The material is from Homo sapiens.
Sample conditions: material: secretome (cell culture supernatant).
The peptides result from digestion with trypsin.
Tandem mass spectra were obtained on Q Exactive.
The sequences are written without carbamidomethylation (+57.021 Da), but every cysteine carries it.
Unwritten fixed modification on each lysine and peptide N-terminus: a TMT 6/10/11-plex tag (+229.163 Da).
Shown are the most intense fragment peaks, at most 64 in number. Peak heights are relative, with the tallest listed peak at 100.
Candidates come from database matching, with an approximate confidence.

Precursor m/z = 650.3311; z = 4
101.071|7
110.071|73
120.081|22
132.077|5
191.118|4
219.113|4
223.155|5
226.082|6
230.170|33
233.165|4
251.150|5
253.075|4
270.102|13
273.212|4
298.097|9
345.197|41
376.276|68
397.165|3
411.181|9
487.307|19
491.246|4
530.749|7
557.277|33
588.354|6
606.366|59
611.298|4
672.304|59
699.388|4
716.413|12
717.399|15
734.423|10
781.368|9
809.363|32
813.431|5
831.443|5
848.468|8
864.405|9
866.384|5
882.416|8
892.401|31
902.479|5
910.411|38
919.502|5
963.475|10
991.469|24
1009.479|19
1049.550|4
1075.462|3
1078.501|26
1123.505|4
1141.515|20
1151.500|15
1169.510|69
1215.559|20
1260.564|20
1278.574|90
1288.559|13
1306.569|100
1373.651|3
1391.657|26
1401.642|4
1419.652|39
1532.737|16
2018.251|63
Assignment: DPDDHTVCHLLFANQTEK, probability 99%
Monoisotopic mass: 2597.2950 Da
Intensity explained: 84%
Cleavages seen: 15 of 17
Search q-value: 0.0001
Protein: NADH-cytochrome b5 reductase 3 (CYB5R3, P00387)
Protein positions: 197-214
Taxon: Homo sapiens
Measured neutral mass: 2597.295 Da
Order taken from the database: P2-D3, T16-E17
Marked peaks: {"imm Q": 101.071, "imm H": 110.071, "imm F": 120.081, "FA-28 internal": 191.118, "FA internal": 219.113, "HL-28 internal": 223.155, "tag ion": 230.170, "HL internal": 251.150, "CH-28 internal": 270.102, "CH internal": 298.097, "b1": 345.197, "y1": 376.276, "VCH internal": 397.165, "CHL internal": 411.181, "y2-18": 487.307, "b3": 557.277, "y3-18": 588.354, "y3": 606.366, "b4": 672.304, "y4-18": 716.413, "y4-17": 717.399, "y4": 734.423, "a5": 781.368, "b5": 809.363, "y5-17": 831.443, "y5": 848.468, "a6": 882.416, "b6-18": 892.401, "y6-17": 902.479, "b6": 910.411, "y6": 919.502, "b7-18": 991.469, "b7": 1009.479, "y7-17": 1049.550, "a8": 1141.515, "b8-18": 1151.500, "b8": 1169.510, "a9": 1278.574, "b9-18": 1288.559, "b9": 1306.569, "a10": 1391.657, "b10-18": 1401.642, "b10": 1419.652, "b11": 1532.737}